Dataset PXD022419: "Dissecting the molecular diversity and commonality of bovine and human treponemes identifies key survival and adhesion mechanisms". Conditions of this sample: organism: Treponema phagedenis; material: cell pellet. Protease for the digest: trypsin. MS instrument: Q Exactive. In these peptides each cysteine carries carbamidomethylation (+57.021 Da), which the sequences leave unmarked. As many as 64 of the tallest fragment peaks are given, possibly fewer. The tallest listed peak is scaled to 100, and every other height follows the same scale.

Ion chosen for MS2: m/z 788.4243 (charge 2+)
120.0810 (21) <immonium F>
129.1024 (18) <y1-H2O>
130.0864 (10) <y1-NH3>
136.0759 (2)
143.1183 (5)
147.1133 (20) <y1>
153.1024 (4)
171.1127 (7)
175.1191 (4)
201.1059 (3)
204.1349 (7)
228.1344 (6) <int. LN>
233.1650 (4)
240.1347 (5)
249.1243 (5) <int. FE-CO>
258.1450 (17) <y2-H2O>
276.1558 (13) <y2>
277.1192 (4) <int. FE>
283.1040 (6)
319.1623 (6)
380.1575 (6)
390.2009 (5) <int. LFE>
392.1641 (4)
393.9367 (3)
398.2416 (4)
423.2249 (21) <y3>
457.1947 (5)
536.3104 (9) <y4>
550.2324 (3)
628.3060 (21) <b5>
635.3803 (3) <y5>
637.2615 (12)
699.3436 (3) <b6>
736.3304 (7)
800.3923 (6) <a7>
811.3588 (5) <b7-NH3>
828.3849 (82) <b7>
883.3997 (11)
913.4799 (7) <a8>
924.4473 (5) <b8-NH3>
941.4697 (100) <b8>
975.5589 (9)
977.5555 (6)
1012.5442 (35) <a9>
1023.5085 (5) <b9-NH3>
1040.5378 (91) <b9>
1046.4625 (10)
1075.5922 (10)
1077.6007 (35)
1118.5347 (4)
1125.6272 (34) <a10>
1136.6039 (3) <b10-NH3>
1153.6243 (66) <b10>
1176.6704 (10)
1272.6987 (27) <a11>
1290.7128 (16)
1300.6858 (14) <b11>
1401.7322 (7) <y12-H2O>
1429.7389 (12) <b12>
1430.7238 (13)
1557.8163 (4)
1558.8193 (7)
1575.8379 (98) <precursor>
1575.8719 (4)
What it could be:
- RLNEDAEIVLFEK (almost certain, 99%)
PTMs: none
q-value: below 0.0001
From protein: Pyridine nucleotide-disulfide oxidoreductase (FUT82_17000, A0A0B7GSM5)
Observed mass: 1574.834 Da